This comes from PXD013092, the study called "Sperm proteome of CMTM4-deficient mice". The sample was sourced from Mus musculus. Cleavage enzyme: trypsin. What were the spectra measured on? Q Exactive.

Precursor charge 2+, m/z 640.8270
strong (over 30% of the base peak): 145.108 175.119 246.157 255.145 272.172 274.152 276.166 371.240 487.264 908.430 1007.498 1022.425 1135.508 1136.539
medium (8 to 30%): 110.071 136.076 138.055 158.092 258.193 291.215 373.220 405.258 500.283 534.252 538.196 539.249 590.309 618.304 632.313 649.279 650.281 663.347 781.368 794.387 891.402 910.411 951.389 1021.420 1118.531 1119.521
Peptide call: [iTRAQ4plex]-EVNMYEVPR
ID confidence: secure, 99%
Next best: nothing close
Mods: an iTRAQ 4-plex tag on the N-terminus
Precursor mass error: +3.3 ppm
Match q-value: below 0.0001
Measured neutral mass: 1279.639 Da
Annotated peaks: 175.119 (y1+) | 272.172 (y2+) | 371.240 (y3+) | 500.283 (y4+) | 663.347 (y5+) | 794.387 (y6+) | 908.430 (y7+) | 1007.498 (y8+) | 274.152 (b1+) | 373.220 (b2+) | 487.264 (b3+) | 618.304 (b4+) | 781.368 (b5+) | 910.411 (b6+) | 158.092 (y1-NH3+) | 255.145 (y2-NH3+) | 891.402 (y7-NH3+) | 246.157 (a1+) | 590.309 (a4+) | 632.313 (prec-NH3++) | 538.196 (int NMYE) | 136.076 (immonium Y) | 145.108 (intact tag)